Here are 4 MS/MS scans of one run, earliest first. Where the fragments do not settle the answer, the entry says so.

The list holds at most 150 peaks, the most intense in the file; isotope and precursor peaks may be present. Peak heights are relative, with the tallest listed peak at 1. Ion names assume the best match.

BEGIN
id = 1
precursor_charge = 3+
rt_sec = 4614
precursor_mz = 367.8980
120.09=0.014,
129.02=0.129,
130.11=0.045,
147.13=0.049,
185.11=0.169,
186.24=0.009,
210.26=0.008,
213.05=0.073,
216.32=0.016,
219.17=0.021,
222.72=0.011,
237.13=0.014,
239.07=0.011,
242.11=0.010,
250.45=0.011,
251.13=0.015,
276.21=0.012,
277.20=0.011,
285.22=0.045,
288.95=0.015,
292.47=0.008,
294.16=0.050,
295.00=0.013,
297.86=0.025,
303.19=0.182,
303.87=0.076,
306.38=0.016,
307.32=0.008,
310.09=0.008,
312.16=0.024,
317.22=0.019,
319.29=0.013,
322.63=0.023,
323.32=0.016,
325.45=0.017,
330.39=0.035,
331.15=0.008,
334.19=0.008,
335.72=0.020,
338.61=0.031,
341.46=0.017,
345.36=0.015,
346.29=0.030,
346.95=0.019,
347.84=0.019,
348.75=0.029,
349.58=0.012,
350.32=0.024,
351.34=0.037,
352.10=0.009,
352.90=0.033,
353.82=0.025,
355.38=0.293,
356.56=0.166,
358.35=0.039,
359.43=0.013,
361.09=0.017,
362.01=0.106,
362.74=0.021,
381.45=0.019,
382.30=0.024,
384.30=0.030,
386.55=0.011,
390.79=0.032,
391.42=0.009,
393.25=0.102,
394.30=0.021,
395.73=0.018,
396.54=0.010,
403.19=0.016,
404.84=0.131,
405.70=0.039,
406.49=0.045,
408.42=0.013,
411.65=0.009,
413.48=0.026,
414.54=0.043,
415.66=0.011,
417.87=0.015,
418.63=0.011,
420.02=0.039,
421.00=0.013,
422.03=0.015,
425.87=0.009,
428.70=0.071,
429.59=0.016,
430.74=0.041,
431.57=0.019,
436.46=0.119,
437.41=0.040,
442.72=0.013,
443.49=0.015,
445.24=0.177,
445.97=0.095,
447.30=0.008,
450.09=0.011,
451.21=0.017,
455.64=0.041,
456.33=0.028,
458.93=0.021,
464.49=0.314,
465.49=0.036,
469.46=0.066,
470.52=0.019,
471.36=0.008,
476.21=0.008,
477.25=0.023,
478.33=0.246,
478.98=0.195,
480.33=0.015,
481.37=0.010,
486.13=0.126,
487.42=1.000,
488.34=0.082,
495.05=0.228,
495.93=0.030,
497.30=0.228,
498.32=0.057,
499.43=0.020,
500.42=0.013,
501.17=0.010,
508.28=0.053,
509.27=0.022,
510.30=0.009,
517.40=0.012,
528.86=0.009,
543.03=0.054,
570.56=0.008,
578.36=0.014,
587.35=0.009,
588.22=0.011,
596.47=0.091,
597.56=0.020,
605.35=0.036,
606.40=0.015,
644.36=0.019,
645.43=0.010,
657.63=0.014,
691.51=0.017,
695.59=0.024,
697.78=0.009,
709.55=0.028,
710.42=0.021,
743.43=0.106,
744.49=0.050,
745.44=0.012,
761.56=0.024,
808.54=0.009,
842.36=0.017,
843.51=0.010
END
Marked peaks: 147.13 is y1, 294.16 is y2, 393.25 is y3, 508.28 is y4, 605.35 is y5, 303.19 is y5^2, 445.24 is y7^2, 495.05 is y8^2, 213.05 is b2, 497.30 is b4, 355.38 is b6^2, 404.84 is b7^2, 478.33 is b8^2, 129.02 is y1-H2O, 436.46 is y7-H2O^2, 185.11 is a2 or b3^2, 362.01 is prec-H2O^3, 394.30 is y3 isotope, 498.32 is b4 isotope, 509.27 is y4 isotope, 606.40 is y5 isotope
Candidate: LVRKPDVFK (confidence 0.98)
PTMs: none
Protein: Formamidase (KIW84_042526, A0A9D4XB55)
Taxon: Pisum sativum
Neutral mass: 1100.672 Da

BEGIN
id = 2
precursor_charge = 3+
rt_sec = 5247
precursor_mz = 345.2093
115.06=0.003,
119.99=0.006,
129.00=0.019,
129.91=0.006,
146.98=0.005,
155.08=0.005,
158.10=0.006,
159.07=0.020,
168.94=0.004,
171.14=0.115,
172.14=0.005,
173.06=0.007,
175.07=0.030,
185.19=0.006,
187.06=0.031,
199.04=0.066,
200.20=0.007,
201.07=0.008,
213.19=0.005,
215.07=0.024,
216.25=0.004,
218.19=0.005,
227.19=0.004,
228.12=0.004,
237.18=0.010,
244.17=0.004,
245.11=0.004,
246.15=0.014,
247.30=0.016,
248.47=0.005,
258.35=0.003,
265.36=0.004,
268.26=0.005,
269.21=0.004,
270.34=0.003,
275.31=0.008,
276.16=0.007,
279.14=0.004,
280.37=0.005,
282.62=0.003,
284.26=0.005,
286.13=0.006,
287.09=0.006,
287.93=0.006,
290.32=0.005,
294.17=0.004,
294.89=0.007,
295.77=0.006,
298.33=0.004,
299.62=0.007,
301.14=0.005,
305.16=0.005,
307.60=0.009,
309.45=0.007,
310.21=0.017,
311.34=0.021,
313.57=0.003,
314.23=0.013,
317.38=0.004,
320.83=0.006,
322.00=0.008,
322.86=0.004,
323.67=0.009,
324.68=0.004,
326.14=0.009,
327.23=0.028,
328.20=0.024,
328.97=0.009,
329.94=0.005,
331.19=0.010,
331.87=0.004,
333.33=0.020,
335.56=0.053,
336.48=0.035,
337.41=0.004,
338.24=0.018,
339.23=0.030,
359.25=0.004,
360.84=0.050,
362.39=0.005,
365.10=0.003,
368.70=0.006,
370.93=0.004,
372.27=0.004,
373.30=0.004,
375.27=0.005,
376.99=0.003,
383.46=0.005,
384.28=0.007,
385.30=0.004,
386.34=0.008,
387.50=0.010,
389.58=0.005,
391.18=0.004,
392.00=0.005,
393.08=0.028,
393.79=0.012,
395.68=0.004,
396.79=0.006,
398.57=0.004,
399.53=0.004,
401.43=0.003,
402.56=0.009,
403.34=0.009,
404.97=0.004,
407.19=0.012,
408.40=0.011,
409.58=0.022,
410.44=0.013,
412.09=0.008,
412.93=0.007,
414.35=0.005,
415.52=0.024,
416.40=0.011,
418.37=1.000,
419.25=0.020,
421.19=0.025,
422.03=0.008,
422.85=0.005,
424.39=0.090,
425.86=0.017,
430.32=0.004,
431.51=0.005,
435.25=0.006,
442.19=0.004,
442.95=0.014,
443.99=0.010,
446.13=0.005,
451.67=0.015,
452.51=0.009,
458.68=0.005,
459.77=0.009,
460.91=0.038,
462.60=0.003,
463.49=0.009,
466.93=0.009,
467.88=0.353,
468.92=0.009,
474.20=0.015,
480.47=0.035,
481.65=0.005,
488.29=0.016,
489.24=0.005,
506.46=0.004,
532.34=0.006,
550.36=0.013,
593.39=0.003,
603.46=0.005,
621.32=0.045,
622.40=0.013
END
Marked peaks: 621.32 is y6, 311.34 is y6^2, 360.84 is y7^2, 418.37 is y8^2, 467.88 is y9^2, 199.04 is b2, 187.06 is y2-NH3, 171.14 is a2, 622.40 is y6 isotope
Candidate: VVDVAFKAGK (confidence 0.85); or something unlisted (confidence 0.15)
PTMs: none
Neutral mass: 1032.606 Da

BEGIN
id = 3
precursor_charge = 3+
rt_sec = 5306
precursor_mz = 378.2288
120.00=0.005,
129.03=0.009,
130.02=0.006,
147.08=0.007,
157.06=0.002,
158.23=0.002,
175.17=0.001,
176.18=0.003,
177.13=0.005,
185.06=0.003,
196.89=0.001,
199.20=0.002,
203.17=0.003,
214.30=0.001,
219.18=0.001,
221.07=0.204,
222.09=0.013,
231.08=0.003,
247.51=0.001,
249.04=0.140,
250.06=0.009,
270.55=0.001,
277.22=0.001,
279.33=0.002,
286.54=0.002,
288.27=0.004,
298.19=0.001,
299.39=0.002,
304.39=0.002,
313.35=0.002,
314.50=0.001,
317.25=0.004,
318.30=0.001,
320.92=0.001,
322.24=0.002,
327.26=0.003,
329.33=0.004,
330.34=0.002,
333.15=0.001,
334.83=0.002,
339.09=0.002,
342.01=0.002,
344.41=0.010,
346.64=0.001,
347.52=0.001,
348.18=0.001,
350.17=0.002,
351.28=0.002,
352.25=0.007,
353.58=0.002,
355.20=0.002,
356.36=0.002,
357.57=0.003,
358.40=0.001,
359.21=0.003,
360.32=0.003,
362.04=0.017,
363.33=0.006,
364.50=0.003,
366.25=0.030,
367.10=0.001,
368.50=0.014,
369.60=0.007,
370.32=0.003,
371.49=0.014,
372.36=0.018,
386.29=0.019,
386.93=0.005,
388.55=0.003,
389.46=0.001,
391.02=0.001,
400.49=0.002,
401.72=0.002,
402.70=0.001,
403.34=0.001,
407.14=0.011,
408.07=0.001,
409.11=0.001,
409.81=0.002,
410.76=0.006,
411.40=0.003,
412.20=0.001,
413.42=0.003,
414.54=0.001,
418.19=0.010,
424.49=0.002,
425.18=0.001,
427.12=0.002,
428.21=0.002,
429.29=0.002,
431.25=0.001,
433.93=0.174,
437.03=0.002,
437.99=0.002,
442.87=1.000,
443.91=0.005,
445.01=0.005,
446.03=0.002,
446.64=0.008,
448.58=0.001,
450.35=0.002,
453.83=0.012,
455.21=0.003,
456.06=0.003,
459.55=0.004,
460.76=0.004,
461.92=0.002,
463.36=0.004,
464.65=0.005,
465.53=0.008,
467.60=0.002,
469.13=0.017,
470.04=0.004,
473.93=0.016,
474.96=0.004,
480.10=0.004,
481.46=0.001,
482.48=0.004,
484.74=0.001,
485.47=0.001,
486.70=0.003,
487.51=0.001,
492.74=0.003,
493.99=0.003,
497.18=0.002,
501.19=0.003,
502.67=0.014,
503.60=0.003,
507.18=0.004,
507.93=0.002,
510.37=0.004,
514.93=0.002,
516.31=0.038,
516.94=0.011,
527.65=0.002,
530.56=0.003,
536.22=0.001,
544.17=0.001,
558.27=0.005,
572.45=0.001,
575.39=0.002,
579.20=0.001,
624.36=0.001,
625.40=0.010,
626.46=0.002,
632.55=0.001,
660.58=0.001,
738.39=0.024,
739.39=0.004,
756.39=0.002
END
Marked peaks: 442.87 is y7^2, 516.31 is y8^2, 249.04 is b2, 433.93 is y7-H2O^2, 221.07 is a2
Candidate: TFLGRPWKK (confidence 0.60); or something unlisted (confidence 0.40)
Neutral mass: 1131.665 Da

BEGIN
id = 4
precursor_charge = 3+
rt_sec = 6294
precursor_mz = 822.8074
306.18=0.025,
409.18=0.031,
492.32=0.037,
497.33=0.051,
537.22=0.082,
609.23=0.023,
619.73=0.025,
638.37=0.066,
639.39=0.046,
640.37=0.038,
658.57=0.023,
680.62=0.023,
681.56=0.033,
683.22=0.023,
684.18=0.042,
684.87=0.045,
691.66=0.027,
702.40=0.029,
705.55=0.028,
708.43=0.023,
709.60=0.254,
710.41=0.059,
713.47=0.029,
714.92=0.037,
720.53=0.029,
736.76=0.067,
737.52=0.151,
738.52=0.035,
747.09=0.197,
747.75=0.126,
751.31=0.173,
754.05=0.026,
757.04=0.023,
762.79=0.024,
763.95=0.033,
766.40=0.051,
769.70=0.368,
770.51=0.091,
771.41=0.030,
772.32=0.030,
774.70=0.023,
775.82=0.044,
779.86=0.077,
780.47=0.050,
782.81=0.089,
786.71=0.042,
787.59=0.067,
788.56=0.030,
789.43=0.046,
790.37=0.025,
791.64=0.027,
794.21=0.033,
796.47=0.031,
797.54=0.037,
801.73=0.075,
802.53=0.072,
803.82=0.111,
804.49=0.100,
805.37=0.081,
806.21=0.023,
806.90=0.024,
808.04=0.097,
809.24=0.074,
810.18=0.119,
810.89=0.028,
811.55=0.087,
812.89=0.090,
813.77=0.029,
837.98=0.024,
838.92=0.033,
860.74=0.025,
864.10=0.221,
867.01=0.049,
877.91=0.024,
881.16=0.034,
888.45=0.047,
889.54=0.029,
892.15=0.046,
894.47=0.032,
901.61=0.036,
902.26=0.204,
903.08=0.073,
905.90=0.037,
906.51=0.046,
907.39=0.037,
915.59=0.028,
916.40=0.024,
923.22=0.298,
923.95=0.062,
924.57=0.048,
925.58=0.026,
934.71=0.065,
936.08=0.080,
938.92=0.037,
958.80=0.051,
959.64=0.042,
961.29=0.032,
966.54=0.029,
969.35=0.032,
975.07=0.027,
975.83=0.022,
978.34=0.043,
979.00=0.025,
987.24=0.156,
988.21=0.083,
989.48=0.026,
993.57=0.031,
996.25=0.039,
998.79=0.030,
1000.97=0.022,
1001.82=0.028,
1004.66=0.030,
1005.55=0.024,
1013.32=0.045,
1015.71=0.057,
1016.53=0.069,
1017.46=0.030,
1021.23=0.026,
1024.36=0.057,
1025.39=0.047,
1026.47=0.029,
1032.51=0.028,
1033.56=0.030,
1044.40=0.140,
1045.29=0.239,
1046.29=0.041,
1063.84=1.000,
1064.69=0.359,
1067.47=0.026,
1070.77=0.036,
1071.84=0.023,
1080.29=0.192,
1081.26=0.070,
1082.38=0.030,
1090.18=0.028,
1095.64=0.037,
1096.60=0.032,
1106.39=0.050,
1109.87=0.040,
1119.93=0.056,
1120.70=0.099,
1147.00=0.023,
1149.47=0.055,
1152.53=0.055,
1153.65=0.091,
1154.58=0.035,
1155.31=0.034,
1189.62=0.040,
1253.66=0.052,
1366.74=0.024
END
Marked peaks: nothing assigned
Candidate: no confident match
Neutral mass: 2465.400 Da

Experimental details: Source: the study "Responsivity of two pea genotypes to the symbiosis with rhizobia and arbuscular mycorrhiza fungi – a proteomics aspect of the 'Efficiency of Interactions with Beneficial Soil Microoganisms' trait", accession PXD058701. The sample was prepared from Lathyrus oleraceus. Conditions of this sample: strain: k-8274 (cv. Vendevil, highly responsive); material: root; treatment: Rhizobium leguminosarum bv. viciae RCAM 1026 + arbuscular mycorrhizal fungi; time: 4 weeks growth; medium: non-sterile soil. Digestion protease: trypsin. Instrument: LTQ Orbitrap (fragmentation by CID). Expect fragment mass errors of up to 0.5 m/z.